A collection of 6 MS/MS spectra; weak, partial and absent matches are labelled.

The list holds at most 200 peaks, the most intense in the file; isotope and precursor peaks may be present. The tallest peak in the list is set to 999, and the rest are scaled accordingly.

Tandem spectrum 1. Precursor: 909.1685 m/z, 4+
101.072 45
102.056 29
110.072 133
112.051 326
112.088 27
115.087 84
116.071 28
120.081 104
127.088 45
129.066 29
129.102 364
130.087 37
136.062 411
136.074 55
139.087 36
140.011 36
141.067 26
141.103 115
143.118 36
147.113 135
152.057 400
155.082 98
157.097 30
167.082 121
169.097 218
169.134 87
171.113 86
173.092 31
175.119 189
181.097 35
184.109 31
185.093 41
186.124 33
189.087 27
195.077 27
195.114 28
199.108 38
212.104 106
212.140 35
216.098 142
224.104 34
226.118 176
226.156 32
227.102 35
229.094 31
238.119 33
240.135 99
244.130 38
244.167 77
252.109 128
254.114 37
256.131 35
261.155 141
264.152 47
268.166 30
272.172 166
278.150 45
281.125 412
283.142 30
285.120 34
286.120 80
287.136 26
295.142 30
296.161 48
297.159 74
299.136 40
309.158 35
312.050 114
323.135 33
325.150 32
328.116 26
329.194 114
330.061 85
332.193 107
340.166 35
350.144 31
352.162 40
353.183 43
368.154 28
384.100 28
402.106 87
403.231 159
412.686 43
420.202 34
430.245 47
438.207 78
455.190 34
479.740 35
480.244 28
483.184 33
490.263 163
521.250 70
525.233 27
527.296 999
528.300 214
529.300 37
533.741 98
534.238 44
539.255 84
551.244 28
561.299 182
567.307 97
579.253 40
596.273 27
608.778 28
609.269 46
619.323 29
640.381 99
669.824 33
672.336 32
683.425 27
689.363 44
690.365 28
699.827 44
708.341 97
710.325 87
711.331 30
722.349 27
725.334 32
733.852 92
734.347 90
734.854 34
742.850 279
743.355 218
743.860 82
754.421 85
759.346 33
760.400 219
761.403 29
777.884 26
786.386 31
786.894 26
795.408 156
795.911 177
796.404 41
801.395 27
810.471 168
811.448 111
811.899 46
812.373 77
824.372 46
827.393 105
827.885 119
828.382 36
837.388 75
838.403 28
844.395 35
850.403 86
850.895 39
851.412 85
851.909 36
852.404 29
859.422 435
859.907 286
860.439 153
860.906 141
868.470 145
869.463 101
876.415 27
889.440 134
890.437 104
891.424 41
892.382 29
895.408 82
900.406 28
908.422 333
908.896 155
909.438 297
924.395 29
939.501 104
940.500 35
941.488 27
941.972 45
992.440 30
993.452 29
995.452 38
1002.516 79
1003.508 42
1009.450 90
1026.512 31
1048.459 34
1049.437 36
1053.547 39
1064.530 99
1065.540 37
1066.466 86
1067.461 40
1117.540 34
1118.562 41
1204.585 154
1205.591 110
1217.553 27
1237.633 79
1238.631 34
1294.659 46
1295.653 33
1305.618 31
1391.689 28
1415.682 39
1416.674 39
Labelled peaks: 175.12 y(1), 272.17 y(2), 329.19 y(3), 430.25 y(4), 527.30 y(5), 264.15 y(5)++, 640.38 y(6), 754.42 y(7), 868.47 y(8), 939.50 y(9), 1053.55 y(10), 1237.63 y(12), 619.32 y(12)++, 1294.66 y(13), 795.41 y(16)++, 252.11 b(2), 438.21 b(4), 539.26 b(5), 596.27 b(6), 710.33 b(7), 824.37 b(8), 412.69 b(8)++, 895.41 b(9), 1009.45 b(10), 1066.47 b(11), 533.74 b(11)++, 1305.62 b(14), 689.36 y(14)-H2O++, 420.20 b(4)-H2O, 521.25 b(5)-H2O, 579.25 b(6)-NH3, 992.44 b(10)-NH3, 1048.46 b(11)-H2O, 1049.44 b(11)-NH3, 525.23 b(11)-NH3++, 1217.55 b(13)-NH3, 608.78 b(13)-H2O++, 609.27 b(13)-NH3++, 212.10 int GGP, 226.12 int GPA, 238.12 int PTG-H2O, 240.14 int PAA, 256.13 int PTG, 278.15 int PPT-H2O, 281.13 int PSN-H2O, 296.16 int PPT, 297.16 int GPAA, 299.14 int PSN, 309.16 int GGPP, 353.18 int GPPT, 110.07 imm H, 112.09 imm R-NH3, 528.30 y(5) iso1, 529.30 y(5) iso2, 534.24 b(11)++ iso1, 711.33 b(7) iso1, 795.91 y(16)++ iso1, 940.50 y(9) iso1, 993.45 b(10)-NH3 iso1, 1067.46 b(11) iso1, 1238.63 y(12) iso1, 1295.65 y(13) iso1
Peptide matches: {"HNSVTGNNANGPAASVS[+79.9663]PSSGGPPTGPSNANNIPTGPR at M+1": "45%", "HNSVTGNNANGPAAS[+79.9663]VSPSSGGPPTGPSNANNIPTGPR at M+1": "45%"}
Positional isomers that this scan does not fully resolve.

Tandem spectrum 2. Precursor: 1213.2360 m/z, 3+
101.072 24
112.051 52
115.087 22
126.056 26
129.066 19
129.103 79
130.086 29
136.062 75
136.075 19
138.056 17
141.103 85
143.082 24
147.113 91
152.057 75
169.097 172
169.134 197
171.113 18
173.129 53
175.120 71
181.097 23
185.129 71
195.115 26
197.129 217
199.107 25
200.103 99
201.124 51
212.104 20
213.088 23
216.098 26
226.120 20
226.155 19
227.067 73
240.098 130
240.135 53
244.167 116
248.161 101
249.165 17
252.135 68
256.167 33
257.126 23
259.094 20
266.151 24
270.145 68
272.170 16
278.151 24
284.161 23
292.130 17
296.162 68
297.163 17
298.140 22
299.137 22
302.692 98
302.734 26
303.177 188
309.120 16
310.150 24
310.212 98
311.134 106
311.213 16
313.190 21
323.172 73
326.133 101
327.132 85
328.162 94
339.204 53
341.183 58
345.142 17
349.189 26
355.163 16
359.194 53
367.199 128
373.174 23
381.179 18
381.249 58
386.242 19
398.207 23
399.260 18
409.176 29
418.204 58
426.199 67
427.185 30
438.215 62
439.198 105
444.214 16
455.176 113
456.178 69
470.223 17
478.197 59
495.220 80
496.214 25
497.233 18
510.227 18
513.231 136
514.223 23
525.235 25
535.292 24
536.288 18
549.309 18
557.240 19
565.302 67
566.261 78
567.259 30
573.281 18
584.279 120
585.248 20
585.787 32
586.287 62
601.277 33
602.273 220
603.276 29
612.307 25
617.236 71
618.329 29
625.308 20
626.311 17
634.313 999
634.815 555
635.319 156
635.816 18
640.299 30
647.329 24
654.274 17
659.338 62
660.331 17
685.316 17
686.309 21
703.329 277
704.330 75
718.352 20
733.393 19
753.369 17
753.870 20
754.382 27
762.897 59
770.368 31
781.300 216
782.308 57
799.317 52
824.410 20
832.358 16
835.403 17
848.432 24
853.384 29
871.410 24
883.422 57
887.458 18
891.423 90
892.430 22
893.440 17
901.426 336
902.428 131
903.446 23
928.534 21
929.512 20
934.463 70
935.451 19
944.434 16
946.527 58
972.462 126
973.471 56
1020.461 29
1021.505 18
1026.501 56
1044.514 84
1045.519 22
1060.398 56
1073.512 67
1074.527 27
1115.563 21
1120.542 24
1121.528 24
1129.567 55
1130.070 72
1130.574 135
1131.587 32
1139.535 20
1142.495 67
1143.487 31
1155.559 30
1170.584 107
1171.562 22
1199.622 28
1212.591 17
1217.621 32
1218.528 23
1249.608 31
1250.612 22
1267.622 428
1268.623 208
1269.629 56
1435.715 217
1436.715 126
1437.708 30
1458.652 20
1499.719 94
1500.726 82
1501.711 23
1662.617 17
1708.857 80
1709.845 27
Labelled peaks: 147.11 y(1), 248.16 y(2), 703.33 y(6), 901.43 y(8), 972.46 y(9), 1073.51 y(10), 585.79 y(11)++, 1267.62 y(12), 634.31 y(12)++, 1435.72 y(14), 718.35 y(14)++, 753.87 y(15)++, 201.12 b(2), 373.17 b(4), 444.21 b(5), 602.27 b(7), 770.37 b(9), 871.41 b(10), 129.10 y(1)-H2O, 130.09 y(1)-NH3, 359.19 y(3)-H2O, 685.32 y(6)-H2O, 686.31 y(6)-NH3, 883.42 y(8)-H2O, 1249.61 y(12)-H2O, 625.31 y(12)-H2O++, 240.14 b(3)-H2O, 355.16 b(4)-H2O, 426.20 b(5)-H2O, 513.23 b(6)-H2O, 173.13 a(2), 115.09 int AA-CO, 141.10 int AP-CO, 143.08 int AA, 169.10 int AP, 169.13 int PV-CO, 171.11 int LG, 181.10 int PT-H2O, 185.13 int IA, 195.12 int PP, 197.13 int PV, 199.11 int PT, 212.10 int PN, 213.09 int PD, 252.14 int PAT-H2O, 256.17 int IAA, 266.15 int PAP, 270.15 int PAT, 278.15 int PTP-H2O, 284.16 int SPV, 296.16 int PTP, 310.21 int PVI, 327.13 int PND, 341.18 int APAT, 345.14 int DASA, 367.20 int APPT, 381.25 int PVIA, 525.24 int PTPND, 535.29 int PAPPTA, 565.30 int PPTAPT, 654.27 int PTPNDE, 249.17 y(2) iso1, 297.16 int PTP iso1, 311.21 int PVI iso1, 586.29 y(11)++ iso1, 603.28 b(7) iso1, 634.82 y(12)++ iso1, 635.32 y(12)++ iso2, 635.82 y(12)++ iso3, 704.33 y(6) iso1, 902.43 y(8) iso1, 973.47 y(9) iso1, 1250.61 y(12)-H2O iso1, 1268.62 y(12) iso1, 1269.63 y(12) iso2, 1436.72 y(14) iso1, 1437.71 y(14) iso2
Peptide matches: {"SLGDASAPATS[+79.9663]PTPDSGSPVIAAAPAPPTAPTPNDETK at M+1": "45%", "SLGDASAPATSPTPDSGS[+79.9663]PVIAAAPAPPTAPTPNDETK at M+1": "20%", "SLGDASAPATSPT[+79.9663]PDSGSPVIAAAPAPPTAPTPNDETK at M+1": "15%", "SLGDASAPAT[+79.9663]SPTPDSGSPVIAAAPAPPTAPTPNDETK at M+1": "10%", "something unlisted": "10%"}
Positional isomers that this scan does not fully resolve.

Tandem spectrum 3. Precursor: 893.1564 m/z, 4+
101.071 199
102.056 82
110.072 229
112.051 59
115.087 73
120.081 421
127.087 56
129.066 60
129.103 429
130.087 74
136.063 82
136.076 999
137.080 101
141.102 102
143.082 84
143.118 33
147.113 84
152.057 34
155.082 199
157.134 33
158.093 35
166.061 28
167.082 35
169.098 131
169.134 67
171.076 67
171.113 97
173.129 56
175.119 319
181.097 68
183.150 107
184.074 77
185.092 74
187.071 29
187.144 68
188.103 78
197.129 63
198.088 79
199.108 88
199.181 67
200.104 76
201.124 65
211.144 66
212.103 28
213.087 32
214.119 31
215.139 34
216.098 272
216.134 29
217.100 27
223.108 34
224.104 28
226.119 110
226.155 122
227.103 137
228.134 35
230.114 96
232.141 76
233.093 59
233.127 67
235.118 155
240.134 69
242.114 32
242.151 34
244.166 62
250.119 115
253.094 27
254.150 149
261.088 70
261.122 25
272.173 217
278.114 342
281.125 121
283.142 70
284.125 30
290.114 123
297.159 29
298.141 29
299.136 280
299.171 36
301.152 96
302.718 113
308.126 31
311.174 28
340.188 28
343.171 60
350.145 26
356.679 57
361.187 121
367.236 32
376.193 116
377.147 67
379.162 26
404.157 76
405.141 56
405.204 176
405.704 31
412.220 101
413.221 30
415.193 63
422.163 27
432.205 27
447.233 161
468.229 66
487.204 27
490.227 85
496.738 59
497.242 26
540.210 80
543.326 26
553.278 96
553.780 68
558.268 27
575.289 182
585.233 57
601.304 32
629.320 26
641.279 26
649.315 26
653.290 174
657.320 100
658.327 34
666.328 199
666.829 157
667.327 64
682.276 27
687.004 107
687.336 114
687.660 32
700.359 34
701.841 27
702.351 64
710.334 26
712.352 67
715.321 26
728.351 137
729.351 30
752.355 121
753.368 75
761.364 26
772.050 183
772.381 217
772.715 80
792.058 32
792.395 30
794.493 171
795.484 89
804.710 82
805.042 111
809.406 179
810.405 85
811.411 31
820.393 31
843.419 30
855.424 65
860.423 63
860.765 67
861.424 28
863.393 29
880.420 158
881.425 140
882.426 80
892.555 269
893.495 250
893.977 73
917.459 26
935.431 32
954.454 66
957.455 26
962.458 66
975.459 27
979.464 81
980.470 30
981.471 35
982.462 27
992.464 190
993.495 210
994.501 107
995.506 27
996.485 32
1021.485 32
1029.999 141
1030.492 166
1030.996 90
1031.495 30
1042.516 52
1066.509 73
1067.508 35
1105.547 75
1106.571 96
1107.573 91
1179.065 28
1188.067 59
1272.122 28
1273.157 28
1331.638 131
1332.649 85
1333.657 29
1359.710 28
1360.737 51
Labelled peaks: 175.12 y(1), 232.14 y(2), 376.19 y(4), 447.23 y(5), 575.29 y(6), 712.35 y(7), 356.68 y(7)++, 809.41 y(8), 405.20 y(8)++, 715.32 y(14)++, 957.46 y(28)+++, 308.13 b(3), 422.16 b(4), 585.23 b(5), 158.09 y(1)-NH3, 558.27 y(6)-NH3, 468.23 y(10)-H3PO4++, 992.46 y(11)-H3PO4, 496.74 y(11)-H3PO4++, 1105.55 y(12)-H3PO4, 553.28 y(12)-H3PO4++, 1331.64 y(14)-H3PO4, 666.33 y(14)-H3PO4++, 701.84 y(15)-H3PO4++, 855.42 y(18)-H3PO4++, 981.47 y(20)-H3PO4++, 1030.00 y(21)-H3PO4++, 1272.12 y(26)-H3PO4++, 290.11 b(3)-H2O, 404.16 b(4)-H2O, 405.14 b(4)-NH3, 198.09 int AGS-H2O, 216.10 int AGS, 228.13 int IGG, 242.15 int GLA, 283.14 int TQA-H2O, 298.14 int APE, 299.17 int QAV, 301.15 int TQA, 340.19 int PEI, 350.15 int PHD, 379.16 int YNT, 412.22 int NSLP, 415.19 int NTQA, 487.20 int PHDH, 101.07 imm Q, 102.06 imm E, 110.07 imm H, 136.08 imm Y, 137.08 imm Y iso1, 217.10 int AGS iso1, 405.70 y(8)++ iso1, 413.22 int NSLP iso1, 497.24 y(11)-H3PO4++ iso1, 553.78 y(12)-H3PO4++ iso1, 666.83 y(14)-H3PO4++ iso1, 667.33 y(14)-H3PO4++ iso2, 810.41 y(8) iso1, 811.41 y(8) iso2, 1030.49 y(21)-H3PO4++ iso1, 1031.00 y(21)-H3PO4++ iso2, 1031.50 y(21)-H3PO4++ iso3, 1332.65 y(14)-H3PO4 iso1, 1333.66 y(14)-H3PO4 iso2
Peptide matches: {"GSYNYNTQAVNSLPHDHGLAPEIGGS[+79.9663]PHQAGSGR at M+1": "90%"}
Elemental formula: C148H223N48O54P
Calculated mass: 3567.5917 Da
Share of listed intensity explained: 36%

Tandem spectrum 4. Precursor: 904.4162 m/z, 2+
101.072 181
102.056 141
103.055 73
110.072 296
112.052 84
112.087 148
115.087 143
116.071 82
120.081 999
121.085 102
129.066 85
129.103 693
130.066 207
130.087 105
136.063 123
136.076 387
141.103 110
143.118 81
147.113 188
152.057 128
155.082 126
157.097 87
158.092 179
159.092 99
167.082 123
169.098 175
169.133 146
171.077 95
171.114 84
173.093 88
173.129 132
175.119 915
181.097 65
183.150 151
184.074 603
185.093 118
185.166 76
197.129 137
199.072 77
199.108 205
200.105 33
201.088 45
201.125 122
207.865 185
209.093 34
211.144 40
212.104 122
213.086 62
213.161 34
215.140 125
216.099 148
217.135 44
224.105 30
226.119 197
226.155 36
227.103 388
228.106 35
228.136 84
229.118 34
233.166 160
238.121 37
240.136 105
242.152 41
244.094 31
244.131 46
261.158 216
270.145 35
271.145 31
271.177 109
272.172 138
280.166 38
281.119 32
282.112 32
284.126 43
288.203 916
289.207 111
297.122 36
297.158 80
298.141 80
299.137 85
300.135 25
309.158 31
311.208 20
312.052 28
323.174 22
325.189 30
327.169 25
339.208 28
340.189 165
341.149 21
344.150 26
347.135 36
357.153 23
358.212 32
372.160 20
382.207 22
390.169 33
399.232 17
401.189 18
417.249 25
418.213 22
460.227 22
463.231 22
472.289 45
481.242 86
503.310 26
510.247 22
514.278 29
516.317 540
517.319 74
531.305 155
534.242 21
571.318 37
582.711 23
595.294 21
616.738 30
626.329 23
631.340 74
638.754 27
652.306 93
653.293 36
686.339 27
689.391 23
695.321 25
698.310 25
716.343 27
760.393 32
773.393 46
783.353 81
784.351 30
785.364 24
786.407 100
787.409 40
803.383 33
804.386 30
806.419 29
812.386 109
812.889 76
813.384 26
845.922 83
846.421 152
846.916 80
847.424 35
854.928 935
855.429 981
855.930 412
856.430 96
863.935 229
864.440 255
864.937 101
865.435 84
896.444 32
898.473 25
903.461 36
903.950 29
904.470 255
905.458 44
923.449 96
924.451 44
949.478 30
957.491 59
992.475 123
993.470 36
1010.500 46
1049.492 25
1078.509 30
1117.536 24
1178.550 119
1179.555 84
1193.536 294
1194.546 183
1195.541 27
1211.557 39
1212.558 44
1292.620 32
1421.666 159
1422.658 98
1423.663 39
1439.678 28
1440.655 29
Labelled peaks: 175.12 y(1), 288.20 y(2), 417.25 y(3), 516.32 y(4), 631.34 y(5), 760.39 y(6), 923.45 y(7), 261.16 b(2), 531.31 b(4), 158.09 y(1)-NH3, 271.18 y(2)-NH3, 399.23 y(3)-H2O, 992.48 y(8)-H3PO4, 1178.55 y(9)-H3PO4, 514.28 b(4)-NH3, 786.41 b(6)-H3PO4, 949.48 b(7)-H3PO4, 1078.51 b(8)-H3PO4, 1193.54 b(9)-H3PO4, 1292.62 b(10)-H3PO4, 1421.67 b(11)-H3PO4, 233.17 a(2), 503.31 a(4), 854.93 parent-H3PO4++, 201.13 int VE-CO, 229.12 int VE, 102.06 imm E, 112.09 imm R-NH3, 120.08 imm F, 136.08 imm Y, 159.09 imm W, 121.09 imm F iso1, 289.21 y(2) iso1, 517.32 y(4) iso1, 787.41 b(6)-H3PO4 iso1, 855.43 parent-H3PO4++ iso1, 855.93 parent-H3PO4++ iso2, 856.43 parent-H3PO4++ iso3, 924.45 y(7) iso1, 993.47 y(8)-H3PO4 iso1, 1179.56 y(9)-H3PO4 iso1, 1194.55 b(9)-H3PO4 iso1, 1195.54 b(9)-H3PO4 iso2, 1422.66 b(11)-H3PO4 iso1, 1423.66 b(11)-H3PO4 iso2
Peptide matches: {"LFNRWS[+79.9663]YEDVEIR at M+1": "95%"}
Elemental formula: C79H116N21O26P
Calculated mass: 1805.8138 Da
Share of listed intensity explained: 46%

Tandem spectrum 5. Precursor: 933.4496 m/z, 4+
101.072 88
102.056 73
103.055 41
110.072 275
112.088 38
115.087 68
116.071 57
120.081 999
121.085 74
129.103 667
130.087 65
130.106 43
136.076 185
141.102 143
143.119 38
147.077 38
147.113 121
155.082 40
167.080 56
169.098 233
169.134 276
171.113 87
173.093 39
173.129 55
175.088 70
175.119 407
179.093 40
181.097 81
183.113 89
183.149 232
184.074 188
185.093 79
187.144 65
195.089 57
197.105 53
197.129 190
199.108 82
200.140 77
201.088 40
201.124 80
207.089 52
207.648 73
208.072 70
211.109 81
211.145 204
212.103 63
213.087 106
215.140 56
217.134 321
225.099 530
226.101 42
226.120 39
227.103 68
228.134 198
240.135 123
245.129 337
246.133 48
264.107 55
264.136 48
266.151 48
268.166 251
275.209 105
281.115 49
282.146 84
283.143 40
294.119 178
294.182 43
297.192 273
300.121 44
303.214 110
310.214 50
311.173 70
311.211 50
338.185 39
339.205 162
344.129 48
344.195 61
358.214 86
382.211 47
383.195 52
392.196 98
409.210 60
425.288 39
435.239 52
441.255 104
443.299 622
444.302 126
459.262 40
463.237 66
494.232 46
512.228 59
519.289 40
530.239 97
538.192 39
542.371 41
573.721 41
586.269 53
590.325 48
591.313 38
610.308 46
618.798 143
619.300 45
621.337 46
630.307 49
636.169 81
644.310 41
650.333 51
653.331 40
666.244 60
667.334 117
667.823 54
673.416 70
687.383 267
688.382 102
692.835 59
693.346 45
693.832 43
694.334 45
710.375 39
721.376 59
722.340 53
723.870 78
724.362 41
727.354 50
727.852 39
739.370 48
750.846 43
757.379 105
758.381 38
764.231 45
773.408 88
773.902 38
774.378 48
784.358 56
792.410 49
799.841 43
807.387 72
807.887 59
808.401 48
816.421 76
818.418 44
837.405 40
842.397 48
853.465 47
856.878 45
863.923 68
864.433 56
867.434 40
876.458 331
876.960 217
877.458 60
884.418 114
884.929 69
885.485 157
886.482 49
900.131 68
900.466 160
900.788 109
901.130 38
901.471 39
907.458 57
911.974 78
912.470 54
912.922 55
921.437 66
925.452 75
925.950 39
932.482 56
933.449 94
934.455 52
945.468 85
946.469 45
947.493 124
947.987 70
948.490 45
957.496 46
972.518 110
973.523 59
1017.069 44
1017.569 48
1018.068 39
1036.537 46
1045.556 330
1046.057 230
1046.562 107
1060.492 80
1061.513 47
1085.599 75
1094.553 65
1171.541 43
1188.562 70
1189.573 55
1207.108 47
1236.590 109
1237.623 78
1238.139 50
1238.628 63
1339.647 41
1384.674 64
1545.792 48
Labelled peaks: 175.12 y(1), 303.21 y(2), 519.29 y(4), 590.33 y(5), 687.38 y(6), 344.20 y(6)++, 816.42 y(7), 945.47 y(8), 1060.49 y(9), 1188.56 y(10), 644.31 y(11)++, 1384.67 y(12), 692.84 y(12)++, 912.92 y(16)++, 837.41 y(22)+++, 228.13 b(2), 757.38 b(7), 1171.54 y(10)-NH3, 586.27 y(10)-NH3++, 727.35 y(13)-H3PO4++, 863.92 y(16)-H3PO4++, 211.11 b(2)-NH3, 409.21 b(4)-NH3, 739.37 b(7)-H2O, 200.14 a(2), 297.19 a(3), 358.21 int PFL, 392.20 int PFF, 459.26 int PFLT, 463.24 int PFFA, 101.07 imm Q, 102.06 imm E, 112.09 imm R-NH3, 120.08 imm F, 121.09 imm F iso1, 688.38 y(6) iso1, 727.85 y(13)-H3PO4++ iso1, 758.38 b(7) iso1, 946.47 y(8) iso1, 1189.57 y(10) iso1
Peptide matches: {"INPTTTEPFFAPFLTLNSSVS[+79.9663]PVQDEEPASEKR at M+2": "45%", "INPTTTEPFFAPFLTLNSS[+79.9663]VSPVQDEEPASEKR at M+2": "20%", "INPTTTEPFFAPFLTLNS[+79.9663]SVSPVQDEEPASEKR at M+2": "15%", "something unlisted": "20%"}
Positional isomers that this scan does not fully resolve.

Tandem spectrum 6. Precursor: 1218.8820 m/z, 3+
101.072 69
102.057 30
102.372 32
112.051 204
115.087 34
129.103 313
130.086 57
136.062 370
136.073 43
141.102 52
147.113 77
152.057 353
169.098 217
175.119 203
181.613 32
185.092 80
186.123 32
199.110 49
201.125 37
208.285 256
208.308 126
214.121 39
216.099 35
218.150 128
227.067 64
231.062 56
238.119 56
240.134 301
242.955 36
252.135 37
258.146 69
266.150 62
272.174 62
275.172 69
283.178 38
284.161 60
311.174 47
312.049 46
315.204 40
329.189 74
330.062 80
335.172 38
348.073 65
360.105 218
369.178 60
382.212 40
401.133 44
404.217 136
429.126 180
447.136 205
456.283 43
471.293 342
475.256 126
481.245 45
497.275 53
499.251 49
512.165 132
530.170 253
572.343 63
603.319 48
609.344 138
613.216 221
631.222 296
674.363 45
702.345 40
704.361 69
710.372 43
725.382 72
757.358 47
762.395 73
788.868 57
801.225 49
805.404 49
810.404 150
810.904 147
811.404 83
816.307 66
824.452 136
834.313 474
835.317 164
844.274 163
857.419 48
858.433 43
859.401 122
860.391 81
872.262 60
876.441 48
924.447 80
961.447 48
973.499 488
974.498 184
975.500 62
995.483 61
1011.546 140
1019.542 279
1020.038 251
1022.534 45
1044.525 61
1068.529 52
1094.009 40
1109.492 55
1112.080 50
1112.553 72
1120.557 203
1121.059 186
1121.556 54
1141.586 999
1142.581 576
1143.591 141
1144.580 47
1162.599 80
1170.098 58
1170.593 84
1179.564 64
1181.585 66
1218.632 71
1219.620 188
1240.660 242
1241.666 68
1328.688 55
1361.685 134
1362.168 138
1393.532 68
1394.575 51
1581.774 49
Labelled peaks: 147.11 y(1), 218.15 y(2), 404.22 y(4), 475.26 y(5), 603.32 y(6), 704.36 y(7), 805.40 y(8), 876.44 y(9), 973.50 y(10), 1044.53 y(11), 1141.59 y(12), 1240.66 y(13), 801.23 b(7), 872.26 b(8), 129.10 y(1)-H2O, 130.09 y(1)-NH3, 201.13 y(2)-NH3, 858.43 y(9)-H2O, 859.40 y(9)-NH3, 1393.53 b(15)-H3PO4, 844.27 a(8), 214.12 int AAA, 240.13 int APA, 266.15 int PAP, 311.17 int APAA, 369.18 int PAAE, 382.21 int PAAAA, 456.28 int KEVV, 497.28 int PAAEK, 499.25 int PATTQ, 101.07 imm Q, 974.50 y(10) iso1, 975.50 y(10) iso2, 1142.58 y(12) iso1, 1143.59 y(12) iso2, 1241.67 y(13) iso1
Peptide matches: {"SDDS[+79.9663]TTNAPAAAAAS[+79.9663]PTPAAEKEVVPAPATTQAGEAK at M+1": "25%", "S[+79.9663]DDSTTNAPAAAAAS[+79.9663]PTPAAEKEVVPAPATTQAGEAK at M+1": "20%", "SDDST[+79.9663]TNAPAAAAAS[+79.9663]PTPAAEKEVVPAPATTQAGEAK at M+1": "15%", "SDDSTT[+79.9663]NAPAAAAAS[+79.9663]PTPAAEKEVVPAPATTQAGEAK at M+1": "10%", "something unlisted": "30%"}
Positional isomers that this scan does not fully resolve.

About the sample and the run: The analysed material came from Neurospora crassa. Digestion of the proteins employed trypsin. MS/MS acquired on Q Exactive.